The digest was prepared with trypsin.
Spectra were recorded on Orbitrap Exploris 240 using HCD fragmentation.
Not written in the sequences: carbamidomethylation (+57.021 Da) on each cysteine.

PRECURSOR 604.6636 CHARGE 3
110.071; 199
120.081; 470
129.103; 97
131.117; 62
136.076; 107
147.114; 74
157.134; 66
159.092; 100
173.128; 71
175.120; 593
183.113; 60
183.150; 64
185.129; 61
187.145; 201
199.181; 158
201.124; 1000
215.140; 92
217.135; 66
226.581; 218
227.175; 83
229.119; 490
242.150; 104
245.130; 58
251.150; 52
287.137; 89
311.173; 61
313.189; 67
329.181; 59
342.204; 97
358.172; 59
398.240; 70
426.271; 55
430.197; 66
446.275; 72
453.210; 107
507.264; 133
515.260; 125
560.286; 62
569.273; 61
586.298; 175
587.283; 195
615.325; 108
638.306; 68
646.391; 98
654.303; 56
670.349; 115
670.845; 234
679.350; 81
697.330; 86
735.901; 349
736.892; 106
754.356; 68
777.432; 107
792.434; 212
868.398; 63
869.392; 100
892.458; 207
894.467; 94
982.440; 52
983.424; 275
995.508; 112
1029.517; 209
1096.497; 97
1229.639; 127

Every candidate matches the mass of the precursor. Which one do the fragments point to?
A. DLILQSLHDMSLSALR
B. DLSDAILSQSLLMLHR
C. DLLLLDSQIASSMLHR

A: DLILQSLHDMSLSALR. Matched ions (b and y): 14 for A, 3 for B and 6 for C.

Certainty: 0.99
Explained peaks: 201.124 is a(2), 175.120 is y(1), 229.119 is b(2), 735.901 is y(13)(2+), 792.434 is y(14)(2+), 1029.517 is y(9), 892.458 is y(8), 110.071 is imm(H), 199.181 is int. LI-CO, 1229.639 is y(11), 515.260 is y(9)(2+), 670.349 is y(12)-H2O(2+), 615.325 is y(11)(2+), 453.210 is int. SLHD, 777.432 is y(7), 242.150 is int. LQ, 646.391 is y(6), 342.204 is b(3), 227.175 is int. LI, 679.350 is y(12)(2+), 446.275 is y(4), 157.134 is int. AL-CO, 311.173 is int. LQS-H2O, 185.129 is int. AL, 329.181 is int. LQS, 251.150 is int. LH